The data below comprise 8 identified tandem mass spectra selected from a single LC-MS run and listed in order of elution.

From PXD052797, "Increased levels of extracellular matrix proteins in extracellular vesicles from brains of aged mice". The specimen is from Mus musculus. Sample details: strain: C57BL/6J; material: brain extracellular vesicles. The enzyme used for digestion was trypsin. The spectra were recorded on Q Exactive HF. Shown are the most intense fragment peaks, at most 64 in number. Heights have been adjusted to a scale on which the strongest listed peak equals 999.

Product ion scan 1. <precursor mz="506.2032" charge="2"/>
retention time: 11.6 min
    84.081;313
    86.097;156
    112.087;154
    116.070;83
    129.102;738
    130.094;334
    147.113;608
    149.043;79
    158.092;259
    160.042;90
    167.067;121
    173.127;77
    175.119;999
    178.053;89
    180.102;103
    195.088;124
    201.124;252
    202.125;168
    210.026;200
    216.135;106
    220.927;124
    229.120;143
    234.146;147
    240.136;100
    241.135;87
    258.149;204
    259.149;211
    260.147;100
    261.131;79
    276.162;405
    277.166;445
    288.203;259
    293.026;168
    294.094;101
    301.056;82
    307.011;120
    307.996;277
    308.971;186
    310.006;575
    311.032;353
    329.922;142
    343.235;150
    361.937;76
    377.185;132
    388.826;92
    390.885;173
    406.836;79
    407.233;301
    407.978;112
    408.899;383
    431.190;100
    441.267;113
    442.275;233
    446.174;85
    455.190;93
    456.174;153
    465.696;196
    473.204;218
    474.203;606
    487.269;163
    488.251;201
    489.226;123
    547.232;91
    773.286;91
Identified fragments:
mz,ion
175.119,y1 +R
446.174,b3 +RC[+57.0215]E
158.092,y1-NH3
773.286,b6-CH4SO
474.203,prec-CH4SO^2+
112.087,imm R-NH3
Best match: RC[+57.0215]EEM[+15.9949]DR, probability 0.85; else something else, probability 0.15
PTMs: carbamidomethylation on C2 and oxidation on M5 | Theoretical neutral mass: 1010.3910 Da | Cleavages seen: 2 of 6

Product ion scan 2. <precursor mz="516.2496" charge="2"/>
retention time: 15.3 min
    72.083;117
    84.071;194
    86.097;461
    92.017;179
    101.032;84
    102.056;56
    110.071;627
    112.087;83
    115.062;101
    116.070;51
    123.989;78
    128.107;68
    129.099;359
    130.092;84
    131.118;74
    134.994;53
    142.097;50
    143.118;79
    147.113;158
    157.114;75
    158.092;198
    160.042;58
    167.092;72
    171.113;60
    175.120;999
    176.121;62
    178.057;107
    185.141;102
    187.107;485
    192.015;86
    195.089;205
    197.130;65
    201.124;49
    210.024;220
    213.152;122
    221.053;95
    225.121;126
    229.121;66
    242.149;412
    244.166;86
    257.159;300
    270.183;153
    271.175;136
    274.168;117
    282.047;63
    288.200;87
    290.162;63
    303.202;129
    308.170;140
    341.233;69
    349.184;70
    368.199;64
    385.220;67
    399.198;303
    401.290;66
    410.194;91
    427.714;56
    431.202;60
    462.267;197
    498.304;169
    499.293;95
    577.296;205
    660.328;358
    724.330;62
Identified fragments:
mz,ion
175.120,y1 +R
349.184,y3 +SS
462.267,y4 +L
577.296,y5 +D
724.330,y6 +M[+15.9949]
431.202,y7^2+ +H
171.113,b2 +LG
308.170,b3 +H
158.092,y1-NH3
660.328,y6-CH4SO
399.198,y7-CH4SO^2+
290.162,b3-H2O
143.118,a2
86.097,imm L/I
110.071,imm H
112.087,imm R-NH3
176.121,y1 isotope
Best match: LGHM[+15.9949]DLSSR, probability 0.99
PTMs: oxidation on M4 | Theoretical neutral mass: 1030.4866 Da | Cleavages seen: 6 of 8

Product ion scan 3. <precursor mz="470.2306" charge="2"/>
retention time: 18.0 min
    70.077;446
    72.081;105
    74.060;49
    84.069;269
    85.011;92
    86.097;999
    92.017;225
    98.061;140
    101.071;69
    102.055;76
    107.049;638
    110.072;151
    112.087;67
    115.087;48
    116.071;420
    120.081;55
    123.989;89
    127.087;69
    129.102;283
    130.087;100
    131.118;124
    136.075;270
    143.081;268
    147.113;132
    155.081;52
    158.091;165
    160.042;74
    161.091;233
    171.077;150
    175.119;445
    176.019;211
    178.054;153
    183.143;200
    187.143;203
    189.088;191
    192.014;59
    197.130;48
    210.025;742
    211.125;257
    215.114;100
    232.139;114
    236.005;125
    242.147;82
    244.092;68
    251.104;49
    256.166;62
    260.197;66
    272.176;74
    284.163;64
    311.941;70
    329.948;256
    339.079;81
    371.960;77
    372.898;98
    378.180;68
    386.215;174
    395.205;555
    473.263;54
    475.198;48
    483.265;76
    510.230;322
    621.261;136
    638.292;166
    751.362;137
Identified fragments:
mz,ion
175.119,y1 +R
232.139,y2 +G
395.205,y3 +Y
510.230,y4 +D
638.292,y5 +Q
751.362,y6 +L
189.088,b2 +ST
158.091,y1-NH3
215.114,y2-NH3
378.180,y3-NH3
621.261,y5-NH3
171.077,b2-H2O
284.163,b3-H2O
161.091,a2
74.060,imm T
86.097,imm L/I
101.071,imm Q
112.087,imm R-NH3
136.075,imm Y
Best match: STLQDYGR, probability 0.99
PTMs: none | Theoretical neutral mass: 938.4458 Da | Cleavages seen: 6 of 7

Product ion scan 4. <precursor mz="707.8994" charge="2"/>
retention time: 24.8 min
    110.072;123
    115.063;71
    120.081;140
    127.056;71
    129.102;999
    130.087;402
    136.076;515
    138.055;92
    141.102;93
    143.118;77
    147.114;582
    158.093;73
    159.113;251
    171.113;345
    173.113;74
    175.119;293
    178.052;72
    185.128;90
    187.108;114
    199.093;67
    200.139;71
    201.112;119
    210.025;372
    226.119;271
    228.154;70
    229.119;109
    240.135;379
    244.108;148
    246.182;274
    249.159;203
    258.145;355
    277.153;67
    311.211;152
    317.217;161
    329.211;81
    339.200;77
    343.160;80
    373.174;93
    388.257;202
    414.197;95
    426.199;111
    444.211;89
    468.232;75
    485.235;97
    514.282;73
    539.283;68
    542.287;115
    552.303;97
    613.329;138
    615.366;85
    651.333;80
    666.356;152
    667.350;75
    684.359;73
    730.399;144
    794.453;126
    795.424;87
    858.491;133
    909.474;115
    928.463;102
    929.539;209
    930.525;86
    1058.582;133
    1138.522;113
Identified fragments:
mz,ion
147.114,y1 +K
246.182,y2 +V
317.217,y3 +A
388.257,y4 +A
730.399,y7 +DQV
858.491,y8 +K
929.539,y9 +A
1058.582,y10 +E
171.113,b2 +IG
258.145,b3 +S
928.463,b9
514.282,b10^2+ +V
129.102,y1-H2O
130.087,y1-NH3
240.135,b3-H2O
339.200,b4-H2O
539.283,b6-H2O
143.118,a2
343.160,int DQV
373.174,int GSVE
414.197,int DQVA
444.211,int EAKD
Best match: IGSVEAKDQVAAVK, probability 0.99
PTMs: none | Theoretical neutral mass: 1413.7827 Da | Cleavages seen: 11 of 13

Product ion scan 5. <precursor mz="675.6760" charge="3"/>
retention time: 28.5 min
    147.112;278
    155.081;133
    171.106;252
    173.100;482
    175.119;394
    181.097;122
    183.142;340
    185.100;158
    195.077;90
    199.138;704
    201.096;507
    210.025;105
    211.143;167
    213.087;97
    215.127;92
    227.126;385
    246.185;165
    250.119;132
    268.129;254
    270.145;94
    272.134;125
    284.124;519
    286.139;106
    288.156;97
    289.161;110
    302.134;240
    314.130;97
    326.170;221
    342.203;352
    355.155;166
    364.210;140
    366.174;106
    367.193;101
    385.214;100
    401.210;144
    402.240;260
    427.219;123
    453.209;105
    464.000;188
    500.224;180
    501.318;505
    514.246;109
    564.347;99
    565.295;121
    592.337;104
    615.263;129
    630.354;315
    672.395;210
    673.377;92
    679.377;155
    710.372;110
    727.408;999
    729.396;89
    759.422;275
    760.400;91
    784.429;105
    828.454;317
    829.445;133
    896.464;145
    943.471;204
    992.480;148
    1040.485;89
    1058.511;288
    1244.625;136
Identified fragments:
mz,ion
175.119,y1 +R
289.161,y2 +N
402.240,y3 +L
501.318,y4 +V
630.354,y5 +E
727.408,y6 +P
364.210,y6^2+
828.454,y7 +T
943.471,y8 +D
1058.511,y9 +D
1244.625,y11 +SV
302.134,b3 +AET
272.134,y2-NH3
385.214,y3-NH3
710.372,y6-NH3
1040.485,y9-H2O
284.124,b3-H2O
355.155,b4-H2O
565.295,b6-H2O
268.129,int PTS-H2O
270.145,int TAP
286.139,int PTS
288.156,int TSV
326.170,int PEV
342.203,int EVL
427.219,int TPEV
615.263,int PTSVDD
Best match: AETAPLPTSVDDTPEVLNR, probability 0.99
PTMs: none | Theoretical neutral mass: 2024.0062 Da | Cleavages seen: 11 of 18

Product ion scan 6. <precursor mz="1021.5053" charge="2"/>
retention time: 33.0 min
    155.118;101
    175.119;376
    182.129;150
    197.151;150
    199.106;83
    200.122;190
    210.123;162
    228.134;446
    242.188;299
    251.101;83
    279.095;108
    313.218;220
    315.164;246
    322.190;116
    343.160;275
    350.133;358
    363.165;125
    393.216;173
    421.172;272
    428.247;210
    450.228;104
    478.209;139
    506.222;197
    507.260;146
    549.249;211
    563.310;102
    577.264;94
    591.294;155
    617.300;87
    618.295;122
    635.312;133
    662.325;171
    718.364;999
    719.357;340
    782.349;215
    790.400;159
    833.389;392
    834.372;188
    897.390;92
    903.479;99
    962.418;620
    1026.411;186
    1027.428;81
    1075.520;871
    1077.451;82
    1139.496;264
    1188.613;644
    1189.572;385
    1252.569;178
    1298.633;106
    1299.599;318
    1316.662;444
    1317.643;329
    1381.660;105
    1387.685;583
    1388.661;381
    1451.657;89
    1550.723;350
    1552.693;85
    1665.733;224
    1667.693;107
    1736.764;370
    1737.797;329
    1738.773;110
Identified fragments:
mz,ion
175.119,y1 +R
322.190,y2 +F
393.216,y3 +A
507.260,y4 +N
635.312,y5 +Q
782.349,y6 +M[+15.9949]
897.390,y7 +D
1026.411,y8 +E
1139.496,y9 +L
1252.569,y10 +L
1451.657,y12 +AQ
242.188,b2 +IK
313.218,b3 +A
428.247,b4 +D
790.400,b7 +YAQ
903.479,b8 +L
618.295,y5-NH3
962.418,y8-CH4SO
1387.685,y12-CH4SO
Best match: IKADYAQLLEDM[+15.9949]QNAFR, probability 0.99
PTMs: oxidation on M12 | Theoretical neutral mass: 2040.9939 Da | Cleavages seen: 14 of 16

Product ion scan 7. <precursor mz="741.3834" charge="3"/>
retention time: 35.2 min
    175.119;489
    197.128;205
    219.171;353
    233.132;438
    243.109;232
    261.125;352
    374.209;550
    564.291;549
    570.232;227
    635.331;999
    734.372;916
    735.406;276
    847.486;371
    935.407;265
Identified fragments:
mz,ion
175.119,y1 +R
564.291,y5
635.331,y6 +A
847.486,y8 +LV
261.125,b2 +M[+15.9949]L
374.209,b3 +L
935.407,b8
197.128,b2-CH4SO
233.132,a2
243.109,int NQ
Best match: M[+15.9949]LLLADM[+15.9949]DVVNQLVAGGQFR, probability 0.90
PTMs: oxidation on M1 and oxidation on M7 | Theoretical neutral mass: 2221.1235 Da | Cleavages seen: 7 of 19

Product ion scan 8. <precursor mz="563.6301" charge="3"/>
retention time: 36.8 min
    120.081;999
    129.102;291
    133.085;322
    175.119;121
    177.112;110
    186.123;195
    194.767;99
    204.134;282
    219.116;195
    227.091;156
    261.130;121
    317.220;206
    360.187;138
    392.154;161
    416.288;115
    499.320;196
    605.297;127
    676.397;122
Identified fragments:
mz,ion
204.134,y2 +GK
317.220,y3 +L
416.288,y4 +V
676.397,y6 +LM[+15.9949]
605.297,b5
129.102,y1-H2O
186.123,y2-H2O
120.081,imm F
Best match: M[+15.9949]KLTDFNFLM[+15.9949]VLGK, probability 0.90
PTMs: oxidation on M1 and oxidation on M10 | Theoretical neutral mass: 1687.8677 Da | Cleavages seen: 5 of 13